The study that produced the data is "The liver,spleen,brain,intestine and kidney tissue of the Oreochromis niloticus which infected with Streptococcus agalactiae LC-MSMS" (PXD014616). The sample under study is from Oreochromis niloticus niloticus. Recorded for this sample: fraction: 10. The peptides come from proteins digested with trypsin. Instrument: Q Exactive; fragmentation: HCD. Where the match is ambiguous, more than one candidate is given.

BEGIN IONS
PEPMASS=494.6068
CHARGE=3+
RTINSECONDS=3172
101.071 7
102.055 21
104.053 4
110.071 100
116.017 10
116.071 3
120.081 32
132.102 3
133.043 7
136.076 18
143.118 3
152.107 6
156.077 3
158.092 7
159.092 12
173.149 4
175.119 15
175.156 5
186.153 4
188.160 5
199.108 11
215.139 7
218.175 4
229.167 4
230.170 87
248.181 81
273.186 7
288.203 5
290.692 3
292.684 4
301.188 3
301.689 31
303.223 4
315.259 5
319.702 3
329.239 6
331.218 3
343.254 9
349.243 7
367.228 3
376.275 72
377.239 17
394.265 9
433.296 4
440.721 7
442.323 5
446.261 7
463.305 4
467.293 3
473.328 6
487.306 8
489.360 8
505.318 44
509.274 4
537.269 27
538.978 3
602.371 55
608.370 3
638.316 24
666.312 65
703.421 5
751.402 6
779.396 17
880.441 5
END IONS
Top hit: (+229.16)-FC(+57.02)ELTPEK(+229.16)
Match confidence: near certain
Modifications: a TMT 6/10/11-plex tag on the N-terminus, carbamidomethylation on C2 and a TMT 6/10/11-plex tag on K8; Molecular formula: C61[13C]8H110N12[15N]2O19S; Cleavages seen: 7 of 7; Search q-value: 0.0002; Protein: T-complex protein 1 subunit epsilon (CCT5, A0A669AYJ1); Position in protein: 345-352; Protein's organism: Oreochromis niloticus; Order not shown by the fragments: none
Fragment matches:
376.275	y1 +K(+229.16)
505.318	y2 +E
602.371	y3 +P
301.689	y3++
703.421	y4 +T
377.239	b1 +(+229.16)-F
537.269	b2 +C(+57.02)
666.312	b3 +E
779.396	b4 +L
880.441	b5 +T
487.306	y2-H2O
292.684	y3-H2O++
349.243	a1
509.274	a2
638.316	a3
751.402	a4
199.108	internal TP
215.139	internal LT
102.055	immonium E
120.081	immonium F
133.043	immonium C(cam)
230.170	tag ion